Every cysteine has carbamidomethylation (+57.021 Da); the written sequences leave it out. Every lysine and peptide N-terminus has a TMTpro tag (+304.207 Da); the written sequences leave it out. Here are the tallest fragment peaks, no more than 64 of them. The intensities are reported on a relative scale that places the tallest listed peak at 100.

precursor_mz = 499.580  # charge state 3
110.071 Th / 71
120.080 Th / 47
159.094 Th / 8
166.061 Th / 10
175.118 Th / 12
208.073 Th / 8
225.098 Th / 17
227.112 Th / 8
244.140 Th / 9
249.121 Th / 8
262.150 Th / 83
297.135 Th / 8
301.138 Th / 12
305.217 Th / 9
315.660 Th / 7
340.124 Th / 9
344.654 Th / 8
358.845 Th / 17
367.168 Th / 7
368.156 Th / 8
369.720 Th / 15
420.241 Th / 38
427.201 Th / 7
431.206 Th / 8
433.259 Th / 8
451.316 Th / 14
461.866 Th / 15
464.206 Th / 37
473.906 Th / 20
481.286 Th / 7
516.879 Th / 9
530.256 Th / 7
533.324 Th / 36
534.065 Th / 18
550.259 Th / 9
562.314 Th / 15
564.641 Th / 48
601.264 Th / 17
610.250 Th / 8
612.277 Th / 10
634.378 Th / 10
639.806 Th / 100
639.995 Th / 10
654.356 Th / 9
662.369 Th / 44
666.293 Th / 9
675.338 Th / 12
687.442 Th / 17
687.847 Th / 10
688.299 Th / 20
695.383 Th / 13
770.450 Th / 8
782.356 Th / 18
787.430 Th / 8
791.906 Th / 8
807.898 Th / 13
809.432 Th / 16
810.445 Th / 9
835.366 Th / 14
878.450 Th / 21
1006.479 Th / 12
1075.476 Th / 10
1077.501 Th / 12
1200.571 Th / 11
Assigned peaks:
* 175.118 = y1
* 262.150 = y2
* 464.206 = y4
* 601.264 = y5
* 301.138 = y5++
* 688.299 = y6
* 344.654 = y6++
* 835.366 = y7
* 1077.501 = y9
* 420.241 = b1
* 533.324 = b2
* 662.369 = b3
* 809.432 = b4
* 244.140 = y2-H2O
* 530.256 = y9-H2O++
* 878.450 = b5-H2O
* 634.378 = a3
* 225.098 = int. SH
* 340.124 = int. HSD
* 110.071 = imm H
* 120.080 = imm F
Leading candidate: DLEFSHSDSR
Probability correct: 99%
Also possible: none
Molecular formula: C57[13C]7H98N16[15N]2O23
Monoisotopic mass: 1495.7228 Da
Backbone bonds with an ion: 8 of 9
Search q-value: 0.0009
Protein: SURP and G-patch domain-containing protein 2 (SUGP2, Q8IX01)
Protein positions: 110-119
Measured neutral mass: 1495.718 Da
Order not shown by the fragments: S7-D8

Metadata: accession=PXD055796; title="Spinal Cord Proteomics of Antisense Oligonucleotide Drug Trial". The sample analysed here came from Homo sapiens. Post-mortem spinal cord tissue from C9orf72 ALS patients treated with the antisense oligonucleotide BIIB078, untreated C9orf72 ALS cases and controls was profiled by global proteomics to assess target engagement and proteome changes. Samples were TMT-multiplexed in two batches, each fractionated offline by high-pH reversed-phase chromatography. Sample conditions: run type: fraction series; material: spinal cord tissue; extract: high-pH reversed-phase peptide fraction; fraction: 43. The sample was digested using trypsin. The mass spectrometer used was Orbitrap Astral, with HCD as the fragmentation method.